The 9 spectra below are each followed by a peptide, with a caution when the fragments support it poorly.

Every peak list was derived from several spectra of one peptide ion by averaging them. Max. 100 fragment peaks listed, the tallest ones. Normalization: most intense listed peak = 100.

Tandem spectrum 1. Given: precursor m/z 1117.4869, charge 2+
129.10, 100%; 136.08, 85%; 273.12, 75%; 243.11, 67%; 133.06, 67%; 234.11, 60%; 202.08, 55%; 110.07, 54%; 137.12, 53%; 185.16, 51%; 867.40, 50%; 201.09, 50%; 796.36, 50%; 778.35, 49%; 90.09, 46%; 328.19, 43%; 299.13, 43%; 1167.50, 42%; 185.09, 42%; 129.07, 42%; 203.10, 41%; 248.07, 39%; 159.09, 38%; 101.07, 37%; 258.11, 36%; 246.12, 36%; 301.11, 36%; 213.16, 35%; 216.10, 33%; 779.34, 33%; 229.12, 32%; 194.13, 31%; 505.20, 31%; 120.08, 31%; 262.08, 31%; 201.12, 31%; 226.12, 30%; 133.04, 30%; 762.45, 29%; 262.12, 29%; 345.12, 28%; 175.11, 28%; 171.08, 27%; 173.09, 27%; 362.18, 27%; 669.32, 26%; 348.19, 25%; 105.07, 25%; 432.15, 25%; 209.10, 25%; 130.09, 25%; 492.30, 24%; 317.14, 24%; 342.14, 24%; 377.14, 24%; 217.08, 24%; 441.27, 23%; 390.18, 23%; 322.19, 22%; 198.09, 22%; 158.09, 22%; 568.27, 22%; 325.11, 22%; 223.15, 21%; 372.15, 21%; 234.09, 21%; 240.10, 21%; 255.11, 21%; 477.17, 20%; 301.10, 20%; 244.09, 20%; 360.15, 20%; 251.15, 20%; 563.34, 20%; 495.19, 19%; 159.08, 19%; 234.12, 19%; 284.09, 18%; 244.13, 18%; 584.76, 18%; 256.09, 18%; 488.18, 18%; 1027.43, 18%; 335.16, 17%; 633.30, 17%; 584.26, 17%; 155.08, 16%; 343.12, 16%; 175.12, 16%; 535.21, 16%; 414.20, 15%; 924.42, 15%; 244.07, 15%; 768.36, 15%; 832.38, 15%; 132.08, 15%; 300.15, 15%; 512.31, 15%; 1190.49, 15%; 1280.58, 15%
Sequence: GANFDKYAGQDIVSN[Deamidated]ASC[Carbamidomethyl]TTN
Posterior probability: 99%
Runners-up: none in contention
PTMs: deamidation on N15 and carbamidomethylation on C18 | Protein's organism: Escherichia coli
What each peak is: 101.07 a2 | 120.08 immonium F | 129.07 b2 | 133.04 immonium C(cam) | 133.06 y1 | 136.08 immonium Y | 216.10 y2-H2O | 217.08 y2-NH3 | 234.11 y2 | 243.11 b3 | 301.11 internal GQD | 317.14 y3-H2O | 328.19 internal DIV | 335.16 y3 | 362.18 a4 | 372.15 internal AGQD | 377.14 internal NFD | 390.18 b4 | 414.20 internal GQDI | 477.17 y4-H2O | 488.18 b5-NH3 | 495.19 y4 | 505.20 b5 | 584.26 b11(2+) | 584.76 b11(2+)+i | 633.30 b6 | 768.36 a7 | 778.35 b7-H2O | 779.34 b7-NH3 | 796.36 b7 | 867.40 b8 | 924.42 b9 | 1167.50 b11 | 1280.58 b12

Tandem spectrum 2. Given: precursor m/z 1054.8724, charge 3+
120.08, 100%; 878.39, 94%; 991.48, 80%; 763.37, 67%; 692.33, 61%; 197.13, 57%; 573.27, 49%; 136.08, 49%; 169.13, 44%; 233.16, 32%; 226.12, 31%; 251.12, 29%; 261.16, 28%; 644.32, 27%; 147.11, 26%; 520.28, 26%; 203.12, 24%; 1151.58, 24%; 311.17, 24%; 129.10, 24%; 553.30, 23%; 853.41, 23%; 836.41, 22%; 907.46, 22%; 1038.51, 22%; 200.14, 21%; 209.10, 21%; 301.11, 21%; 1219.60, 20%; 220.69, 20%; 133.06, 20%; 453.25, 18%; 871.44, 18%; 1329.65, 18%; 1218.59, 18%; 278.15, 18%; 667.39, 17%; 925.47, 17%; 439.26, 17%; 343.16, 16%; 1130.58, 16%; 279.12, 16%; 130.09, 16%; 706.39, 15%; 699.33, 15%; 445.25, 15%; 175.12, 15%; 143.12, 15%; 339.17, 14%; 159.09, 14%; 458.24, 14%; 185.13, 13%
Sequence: FLYDTNVGAGLPVIENLQNLLN[Deamidated]AGDELMK
Posterior probability: 90%
Runners-up: none in contention
PTMs: deamidation on N22 | Protein's organism: Escherichia coli
What each peak is: 120.08 immonium F | 129.10 y1-H2O | 130.09 y1-NH3 | 136.08 immonium Y | 147.11 y1 | 169.13 internal PV-CO | 197.13 internal PV | 233.16 a2 | 261.16 b2 | 278.15 y2 | 439.26 internal PVIE | 520.28 y4 | 553.30 internal PVIEN | 692.33 y6 | 763.37 y7 | 853.41 b7 | 878.39 y8 | 991.48 y9 | 1038.51 b10 | 1151.58 b11 | 1218.59 y11 | 1219.60 y11+i | 1329.65 b13-H2O

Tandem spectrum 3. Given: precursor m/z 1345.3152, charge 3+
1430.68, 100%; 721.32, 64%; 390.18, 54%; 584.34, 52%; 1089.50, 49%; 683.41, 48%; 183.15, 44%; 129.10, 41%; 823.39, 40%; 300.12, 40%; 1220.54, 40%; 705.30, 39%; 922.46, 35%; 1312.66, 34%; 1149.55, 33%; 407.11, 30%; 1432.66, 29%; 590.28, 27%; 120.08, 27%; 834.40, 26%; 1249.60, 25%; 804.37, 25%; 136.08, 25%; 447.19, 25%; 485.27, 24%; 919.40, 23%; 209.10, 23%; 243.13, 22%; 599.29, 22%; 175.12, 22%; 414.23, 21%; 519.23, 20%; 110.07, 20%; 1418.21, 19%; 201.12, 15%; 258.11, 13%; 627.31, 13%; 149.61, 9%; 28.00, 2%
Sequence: GDKLAVVSTANQDSPLMGEAISGASGFPIMGLDVWEHAY
Posterior probability: 90%
Runners-up: none in contention
PTMs: none | Protein's organism: Escherichia coli
What each peak is: 110.07 immonium H | 120.08 immonium F | 136.08 immonium Y | 201.12 internal IS | 209.10 internal HA | 258.11 internal GEA | 300.12 internal DSP | 390.18 y3 | 414.23 b4 | 485.27 b5 | 584.34 b6 | 599.29 internal PLMGEA | 627.31 internal PIMGLD | 683.41 b7 | 705.30 y5 | 804.37 y6 | 919.40 y7 | 1089.50 y9 | 1220.54 y10 | 1430.68 y12

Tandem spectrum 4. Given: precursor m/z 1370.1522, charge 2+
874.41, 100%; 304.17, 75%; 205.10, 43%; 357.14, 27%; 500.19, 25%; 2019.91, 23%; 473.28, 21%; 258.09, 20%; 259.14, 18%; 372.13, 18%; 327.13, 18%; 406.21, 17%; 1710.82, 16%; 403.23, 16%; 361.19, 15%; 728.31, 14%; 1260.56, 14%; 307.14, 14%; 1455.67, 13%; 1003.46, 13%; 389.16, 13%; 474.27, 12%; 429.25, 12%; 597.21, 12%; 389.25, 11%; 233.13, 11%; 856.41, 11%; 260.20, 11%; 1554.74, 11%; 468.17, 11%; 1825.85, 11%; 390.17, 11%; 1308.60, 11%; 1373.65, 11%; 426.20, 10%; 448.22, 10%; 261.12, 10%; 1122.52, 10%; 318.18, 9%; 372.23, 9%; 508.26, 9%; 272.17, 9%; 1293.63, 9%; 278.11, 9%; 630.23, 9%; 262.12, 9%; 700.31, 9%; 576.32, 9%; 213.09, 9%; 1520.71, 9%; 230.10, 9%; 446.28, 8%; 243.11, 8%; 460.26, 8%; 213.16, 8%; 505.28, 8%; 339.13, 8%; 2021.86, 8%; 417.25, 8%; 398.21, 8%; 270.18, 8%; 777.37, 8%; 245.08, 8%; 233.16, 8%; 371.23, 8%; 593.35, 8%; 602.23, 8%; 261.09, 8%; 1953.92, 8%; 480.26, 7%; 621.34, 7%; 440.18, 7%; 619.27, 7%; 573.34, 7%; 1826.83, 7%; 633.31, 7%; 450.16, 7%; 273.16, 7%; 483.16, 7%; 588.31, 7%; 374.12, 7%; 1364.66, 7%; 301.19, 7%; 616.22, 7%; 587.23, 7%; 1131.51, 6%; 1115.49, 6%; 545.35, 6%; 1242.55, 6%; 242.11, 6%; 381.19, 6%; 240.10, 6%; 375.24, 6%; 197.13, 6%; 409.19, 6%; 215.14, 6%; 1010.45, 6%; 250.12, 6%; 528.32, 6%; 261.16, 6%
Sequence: GFVVLGFPC[Carbamidomethyl]NQFLEQEPGSDEEIK
Posterior probability: 99%
Runners-up: none in contention
PTMs: carbamidomethylation on C9
What each peak is: 205.10 b2 | 242.11 internal PGS | 260.20 y2 | 270.18 internal VLG | 304.17 b3 | 318.18 internal LGF | 357.14 internal PGSD | 371.23 y3-H2O | 372.13 internal PC[Carbamidomethyl]N | 374.12 internal DEE | 375.24 a4 | 390.17 internal NQF | 403.23 b4 | 417.25 internal VLGF | 500.19 internal PC[Carbamidomethyl]NQ | 545.35 a6 | 573.34 b6 | 633.31 y5 | 777.37 y7 | 856.41 y8-H2O | 874.41 y8 | 1003.46 y9 | 1010.45 y17(2+) | 1131.51 y10 | 1242.55 y11-H2O | 1260.56 y11 | 1373.65 y12 | 1520.71 y13

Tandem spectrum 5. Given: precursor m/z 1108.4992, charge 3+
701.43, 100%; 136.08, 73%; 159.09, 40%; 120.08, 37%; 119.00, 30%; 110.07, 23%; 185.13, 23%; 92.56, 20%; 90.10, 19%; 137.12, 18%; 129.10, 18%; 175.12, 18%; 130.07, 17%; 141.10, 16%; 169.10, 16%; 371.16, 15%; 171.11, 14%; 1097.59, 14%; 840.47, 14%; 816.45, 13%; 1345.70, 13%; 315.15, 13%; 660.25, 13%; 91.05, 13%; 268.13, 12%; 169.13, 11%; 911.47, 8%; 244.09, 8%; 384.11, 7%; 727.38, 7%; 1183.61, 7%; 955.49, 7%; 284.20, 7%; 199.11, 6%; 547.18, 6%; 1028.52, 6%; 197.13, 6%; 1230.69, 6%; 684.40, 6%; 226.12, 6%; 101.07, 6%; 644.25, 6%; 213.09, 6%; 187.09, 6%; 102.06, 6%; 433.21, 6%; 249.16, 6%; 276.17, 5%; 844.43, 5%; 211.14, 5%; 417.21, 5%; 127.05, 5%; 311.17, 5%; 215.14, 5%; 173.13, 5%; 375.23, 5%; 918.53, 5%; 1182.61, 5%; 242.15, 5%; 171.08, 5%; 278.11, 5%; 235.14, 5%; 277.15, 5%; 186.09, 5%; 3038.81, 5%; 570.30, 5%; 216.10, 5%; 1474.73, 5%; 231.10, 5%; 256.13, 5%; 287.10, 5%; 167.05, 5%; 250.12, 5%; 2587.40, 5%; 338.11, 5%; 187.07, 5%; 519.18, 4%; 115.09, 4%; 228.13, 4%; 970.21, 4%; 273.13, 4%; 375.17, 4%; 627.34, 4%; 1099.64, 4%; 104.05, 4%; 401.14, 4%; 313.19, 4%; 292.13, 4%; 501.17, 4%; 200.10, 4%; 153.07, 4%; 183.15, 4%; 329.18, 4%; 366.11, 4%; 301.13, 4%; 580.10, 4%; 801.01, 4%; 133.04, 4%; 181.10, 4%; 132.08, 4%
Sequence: GGDGNYGYN[Deamidated]AATEEYGNMIDMGILDPTKVTR
Posterior probability: 45%
Runners-up: GGDGNYGYNAATEEYGN[Deamidated]MIDMGILDPTKVTR, probability 40%; other, probability 15%
The doubt is over which residue is modified.
Protein's organism: Escherichia coli
What each peak is, taking the likeliest candidate: 102.06 immonium E | 104.05 immonium M | 136.08 immonium Y | 175.12 y1 | 276.17 y2 | 284.20 internal GIL | 287.10 b4 | 375.23 y3 | 384.11 b5-NH3 | 401.14 b5 | 547.18 b6-NH3 | 684.40 y6-NH3 | 701.43 y6 | 816.45 y7 | 1099.64 y10 | 1230.69 y11 | 1345.70 y12

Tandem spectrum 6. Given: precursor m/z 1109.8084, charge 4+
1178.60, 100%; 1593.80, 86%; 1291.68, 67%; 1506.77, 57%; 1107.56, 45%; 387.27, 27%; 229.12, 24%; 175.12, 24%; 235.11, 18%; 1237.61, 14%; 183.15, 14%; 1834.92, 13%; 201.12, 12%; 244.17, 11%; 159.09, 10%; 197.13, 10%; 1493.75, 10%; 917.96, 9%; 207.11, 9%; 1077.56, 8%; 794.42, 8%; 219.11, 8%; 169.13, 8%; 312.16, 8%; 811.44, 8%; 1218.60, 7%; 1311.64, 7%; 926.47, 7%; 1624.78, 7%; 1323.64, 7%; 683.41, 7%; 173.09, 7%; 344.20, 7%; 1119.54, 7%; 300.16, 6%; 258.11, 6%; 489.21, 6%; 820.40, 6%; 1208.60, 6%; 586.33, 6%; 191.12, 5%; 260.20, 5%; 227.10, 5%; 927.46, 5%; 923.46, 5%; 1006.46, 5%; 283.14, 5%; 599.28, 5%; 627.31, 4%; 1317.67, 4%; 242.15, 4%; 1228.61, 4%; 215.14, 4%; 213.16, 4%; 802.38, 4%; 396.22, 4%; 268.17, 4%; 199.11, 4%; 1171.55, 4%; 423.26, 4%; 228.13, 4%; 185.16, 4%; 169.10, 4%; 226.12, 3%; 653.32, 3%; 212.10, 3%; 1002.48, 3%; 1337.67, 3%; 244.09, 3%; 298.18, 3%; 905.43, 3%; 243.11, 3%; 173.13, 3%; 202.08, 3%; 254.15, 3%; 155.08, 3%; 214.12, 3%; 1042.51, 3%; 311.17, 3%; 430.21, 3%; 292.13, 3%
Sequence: GDKLAVVSTANQDSPLM[Oxidation]GEAISGASGFPILGLDVWEHAYYLK
Posterior probability: 60%
Runners-up: other, probability 40%
What each peak is: 159.09 immonium W | 199.11 b4-NH3(2+) | 260.20 y2 | 283.14 b3-H2O | 396.22 b4-H2O | 423.26 y3 | 586.33 y4 | 653.32 y10-H2O(2+) | 683.41 b7 | 794.42 y6 | 905.43 y7-H2O | 923.46 y7 | 1002.48 y17-NH3(2+) | 1208.60 y9 | 1218.60 y22(2+) | 1228.61 b26-NH3(2+) | 1323.64 y10 | 1493.75 y12

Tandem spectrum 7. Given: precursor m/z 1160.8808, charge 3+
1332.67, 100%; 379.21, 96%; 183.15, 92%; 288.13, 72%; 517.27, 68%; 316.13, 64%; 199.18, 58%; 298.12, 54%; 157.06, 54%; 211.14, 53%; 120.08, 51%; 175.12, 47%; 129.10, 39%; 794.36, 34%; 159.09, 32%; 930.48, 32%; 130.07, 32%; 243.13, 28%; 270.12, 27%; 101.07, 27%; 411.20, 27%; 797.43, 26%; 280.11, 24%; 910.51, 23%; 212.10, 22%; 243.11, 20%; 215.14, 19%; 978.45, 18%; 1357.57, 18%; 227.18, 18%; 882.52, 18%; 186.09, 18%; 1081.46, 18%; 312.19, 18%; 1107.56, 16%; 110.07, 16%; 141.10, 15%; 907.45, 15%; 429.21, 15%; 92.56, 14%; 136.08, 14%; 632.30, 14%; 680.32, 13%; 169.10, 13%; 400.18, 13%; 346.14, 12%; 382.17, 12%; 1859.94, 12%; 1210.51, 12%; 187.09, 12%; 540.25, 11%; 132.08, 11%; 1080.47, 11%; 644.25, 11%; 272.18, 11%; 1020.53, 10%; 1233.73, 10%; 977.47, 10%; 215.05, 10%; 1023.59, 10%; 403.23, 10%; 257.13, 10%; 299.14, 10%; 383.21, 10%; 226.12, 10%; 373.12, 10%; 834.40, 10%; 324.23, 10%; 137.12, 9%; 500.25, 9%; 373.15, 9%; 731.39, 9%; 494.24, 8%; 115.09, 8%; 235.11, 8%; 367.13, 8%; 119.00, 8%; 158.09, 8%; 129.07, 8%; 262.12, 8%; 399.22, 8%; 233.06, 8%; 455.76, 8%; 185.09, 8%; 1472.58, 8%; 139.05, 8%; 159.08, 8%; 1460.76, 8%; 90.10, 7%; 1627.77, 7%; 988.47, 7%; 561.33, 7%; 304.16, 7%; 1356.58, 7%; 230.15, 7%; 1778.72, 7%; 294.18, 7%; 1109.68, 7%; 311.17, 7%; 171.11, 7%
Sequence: EWLECSAGQFNQIDPNSTKPQSLINWDGFR
Posterior probability: 90%
Runners-up: none in contention
PTMs: none | Protein's organism: Escherichia coli
What each peak is: 101.07 immonium Q | 120.08 immonium F | 158.09 y1-NH3 | 159.09 immonium W | 175.12 y1 | 257.13 internal AGQ | 288.13 a2 | 298.12 b2-H2O | 299.14 internal PNS | 316.13 b2 | 346.14 internal LEC | 379.21 y3 | 400.18 internal PNST | 411.20 b3-H2O | 429.21 b3 | 494.24 y4 | 540.25 b4-H2O | 680.32 y5 | 794.36 y6 | 907.45 y7 | 930.48 y16(2+) | 1020.53 y8 | 1107.56 y9 | 1332.67 y11 | 1460.76 y12 | 1859.94 y16

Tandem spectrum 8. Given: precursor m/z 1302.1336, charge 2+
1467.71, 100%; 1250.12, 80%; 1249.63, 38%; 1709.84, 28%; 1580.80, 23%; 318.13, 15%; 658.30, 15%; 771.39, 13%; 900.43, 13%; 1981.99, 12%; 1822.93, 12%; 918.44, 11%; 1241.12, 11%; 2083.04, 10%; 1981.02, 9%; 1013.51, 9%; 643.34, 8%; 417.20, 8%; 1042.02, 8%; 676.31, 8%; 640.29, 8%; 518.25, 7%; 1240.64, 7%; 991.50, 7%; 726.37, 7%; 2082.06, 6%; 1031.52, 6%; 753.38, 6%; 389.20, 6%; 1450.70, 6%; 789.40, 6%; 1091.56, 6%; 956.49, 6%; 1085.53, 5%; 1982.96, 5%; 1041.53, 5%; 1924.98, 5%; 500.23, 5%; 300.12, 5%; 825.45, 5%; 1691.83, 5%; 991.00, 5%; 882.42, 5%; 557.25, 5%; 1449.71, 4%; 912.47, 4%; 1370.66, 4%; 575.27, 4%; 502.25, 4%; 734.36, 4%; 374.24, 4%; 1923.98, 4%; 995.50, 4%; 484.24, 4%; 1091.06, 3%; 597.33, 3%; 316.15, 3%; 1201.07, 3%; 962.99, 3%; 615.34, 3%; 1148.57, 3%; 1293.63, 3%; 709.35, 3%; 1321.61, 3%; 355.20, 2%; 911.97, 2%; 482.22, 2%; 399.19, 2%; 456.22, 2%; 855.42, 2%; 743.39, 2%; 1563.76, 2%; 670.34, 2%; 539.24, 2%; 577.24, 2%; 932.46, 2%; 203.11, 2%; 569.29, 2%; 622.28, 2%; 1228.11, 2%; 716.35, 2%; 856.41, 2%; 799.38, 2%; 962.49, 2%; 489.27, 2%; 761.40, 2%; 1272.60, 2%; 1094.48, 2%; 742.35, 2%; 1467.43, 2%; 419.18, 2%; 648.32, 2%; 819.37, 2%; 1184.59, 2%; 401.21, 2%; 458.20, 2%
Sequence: FRPSYFPFTEPSAEVDVMGKNGK
Posterior probability: 60%
Runners-up: DDKSYPFIFLSGDTHPRLAMHR, probability 10%; other, probability 30%
More than one sequence is compatible with the scan.
What each peak is, taking the likeliest candidate: 676.31 b11-H2O(2+) | 716.35 y7-NH3 | 1042.02 b18-H2O(2+) | 1272.60 b10 | 1293.63 p-NH3(2+) | 1691.83 y16-NH3 | 2083.04 b18-H2O

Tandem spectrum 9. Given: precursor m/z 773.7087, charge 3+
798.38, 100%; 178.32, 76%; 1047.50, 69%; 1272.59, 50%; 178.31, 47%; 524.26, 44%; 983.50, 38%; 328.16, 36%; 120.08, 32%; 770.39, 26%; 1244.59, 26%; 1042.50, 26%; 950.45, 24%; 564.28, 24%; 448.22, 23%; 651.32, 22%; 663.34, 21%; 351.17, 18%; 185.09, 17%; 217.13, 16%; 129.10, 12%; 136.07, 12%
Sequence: FRPSYFPFTEPSAEVNVM[Oxidation]GK
Posterior probability: 90%
Runners-up: none in contention
PTMs: oxidation on M18
What each peak is: 120.08 immonium F | 129.10 y1-H2O | 136.07 immonium Y | 185.09 internal PS | 351.17 y3 | 448.22 b7(2+) | 524.26 y10(2+) | 564.28 y5 | 651.32 b5 | 663.34 y6 | 770.39 a6 | 798.38 b6 | 950.45 y9 | 983.50 y10-CH4SO | 1042.50 b8 | 1047.50 y10 | 1244.59 a10 | 1272.59 b10

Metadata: Sample origin: Escherichia coli. MS/MS fragmentation: HCD.